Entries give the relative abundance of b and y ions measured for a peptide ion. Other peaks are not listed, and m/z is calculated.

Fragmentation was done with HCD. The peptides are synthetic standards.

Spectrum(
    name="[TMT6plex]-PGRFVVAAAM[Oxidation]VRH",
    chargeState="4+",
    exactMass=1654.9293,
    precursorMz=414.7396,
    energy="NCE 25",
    ions=[(156.077, 430, "y1"), (206.127, 30, "y3 2+"), (270.676, 50, "b3 2+"), (279.644, 100, "y4 2+"), (312.178, 130, "y2"), (315.163, 140, "y5 2+"), (344.211, 40, "b4 2+"), (350.682, 50, "y6 2+"), (384.244, 10, "b2"), (386.200, 30, "y7 2+"), (393.745, 150, "b5 2+"), (411.246, 430, "y3"), (435.734, 30, "y8 2+"), (443.279, 280, "b6 2+"), (478.798, 800, "b7 2+"), (500.961, 360, "b12 3+"), (514.316, 1000, "b8 2+"), (549.835, 570, "b9 2+"), (558.282, 190, "y4"), (623.352, 50, "b10 2+"), (629.319, 70, "y5"), (700.356, 30, "y6"), (771.393, 10, "y7")]
)

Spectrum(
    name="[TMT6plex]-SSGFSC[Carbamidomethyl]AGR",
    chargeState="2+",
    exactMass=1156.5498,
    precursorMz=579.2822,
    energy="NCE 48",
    ions=[(175.119, 920, "y1"), (232.140, 170, "y2"), (303.178, 210, "y3"), (317.202, 320, "b1"), (404.234, 170, "b2"), (461.256, 1000, "b3"), (463.208, 120, "y4"), (550.240, 130, "y5"), (608.324, 670, "b4"), (695.356, 380, "b5"), (697.309, 30, "y6"), (754.330, 150, "y7"), (841.362, 110, "y8"), (855.387, 130, "b6")]
)

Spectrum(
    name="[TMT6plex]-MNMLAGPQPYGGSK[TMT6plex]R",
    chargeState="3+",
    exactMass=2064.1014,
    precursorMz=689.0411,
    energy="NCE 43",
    ions=[(175.119, 380, "y1"), (310.208, 10, "y3 2+"), (338.719, 20, "y4 2+"), (361.211, 370, "b1"), (367.230, 40, "y5 2+"), (448.761, 20, "y6 2+"), (475.254, 940, "b2"), (497.288, 220, "y7 2+"), (532.377, 30, "y2"), (606.294, 1000, "b3"), (609.843, 30, "y9 2+"), (619.409, 10, "y3"), (638.354, 80, "y10 2+"), (673.873, 40, "y11 2+"), (676.430, 30, "y4"), (719.378, 530, "b4"), (730.415, 20, "y12 2+"), (733.452, 110, "y5"), (790.415, 330, "b5"), (847.437, 380, "b6"), (852.956, 10, "y14 2+"), (896.515, 80, "y6"), (946.002, 20, "b14 2+"), (993.568, 300, "y7"), (1072.548, 30, "b8"), (1121.626, 20, "y8"), (1218.679, 40, "y9"), (1275.701, 60, "y10"), (1346.738, 50, "y11")]
)

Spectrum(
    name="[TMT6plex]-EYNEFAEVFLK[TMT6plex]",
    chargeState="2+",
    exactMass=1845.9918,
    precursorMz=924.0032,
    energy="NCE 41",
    ions=[(359.213, 1000, "b1"), (376.276, 920, "y1"), (489.360, 470, "y2"), (522.276, 400, "b2"), (636.319, 520, "b3"), (636.428, 540, "y3"), (735.497, 290, "y4"), (765.362, 960, "b4"), (864.539, 150, "y5"), (912.430, 620, "b5"), (935.576, 170, "y6"), (983.467, 530, "b6"), (1082.645, 110, "y7"), (1112.510, 930, "b7"), (1211.578, 280, "b8"), (1325.730, 20, "y9"), (1358.647, 110, "b9"), (1471.731, 30, "b10"), (1488.794, 30, "y10")]
)

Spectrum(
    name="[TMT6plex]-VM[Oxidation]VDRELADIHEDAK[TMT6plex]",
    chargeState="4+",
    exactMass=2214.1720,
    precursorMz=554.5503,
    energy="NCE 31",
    ions=[(224.160, 10, "y2 2+"), (376.276, 110, "y1"), (414.724, 240, "y5 2+"), (423.739, 10, "b5 2+"), (447.313, 190, "y2"), (471.266, 520, "y6 2+"), (508.940, 110, "b11 3+"), (509.277, 110, "y11 3+"), (551.954, 110, "b12 3+"), (562.340, 310, "y3"), (564.298, 10, "y8 2+"), (580.321, 10, "b8 2+"), (590.296, 110, "b13 3+"), (613.975, 10, "b14 3+"), (620.840, 20, "y9 2+"), (637.834, 1000, "b9 2+"), (685.362, 20, "y10 2+"), (690.369, 40, "b4"), (691.382, 430, "y4"), (694.376, 350, "b10 2+"), (762.906, 40, "b11 2+"), (763.412, 30, "y11 2+"), (828.441, 20, "y5")]
)

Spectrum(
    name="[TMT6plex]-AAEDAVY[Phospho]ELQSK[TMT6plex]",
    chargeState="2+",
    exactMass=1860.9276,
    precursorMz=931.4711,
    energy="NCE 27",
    ions=[(301.207, 210, "b1"), (372.244, 160, "b2"), (376.276, 240, "y1"), (463.308, 350, "y2"), (501.287, 250, "b3"), (591.366, 170, "y3"), (616.314, 1000, "b4"), (687.351, 170, "b5"), (704.450, 140, "y4"), (786.419, 220, "b6"), (833.493, 80, "y5"), (1029.449, 80, "b7"), (1076.523, 170, "y6"), (1158.492, 90, "b8"), (1175.591, 100, "y7"), (1246.628, 540, "y8"), (1271.576, 100, "b9"), (1361.655, 130, "y9"), (1399.634, 100, "b10"), (1490.698, 50, "y10"), (1561.735, 80, "y11")]
)

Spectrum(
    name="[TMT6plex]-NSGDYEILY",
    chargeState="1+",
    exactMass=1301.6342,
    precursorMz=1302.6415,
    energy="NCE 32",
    ions=[(344.213, 110, "b1"), (431.245, 70, "b2"), (488.267, 50, "b3"), (603.294, 640, "b4"), (766.357, 200, "b5"), (895.399, 1000, "b6"), (1008.484, 440, "b7"), (1121.568, 200, "b8")]
)

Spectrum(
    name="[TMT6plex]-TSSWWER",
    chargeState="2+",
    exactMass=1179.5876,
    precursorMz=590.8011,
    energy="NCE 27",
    ions=[(175.119, 1000, "y1"), (304.162, 40, "y2"), (331.218, 120, "b1"), (418.250, 50, "b2"), (490.241, 50, "y3"), (505.282, 150, "b3"), (691.361, 400, "b4"), (763.352, 50, "y5"), (850.384, 130, "y6"), (877.441, 320, "b5"), (1006.483, 440, "b6")]
)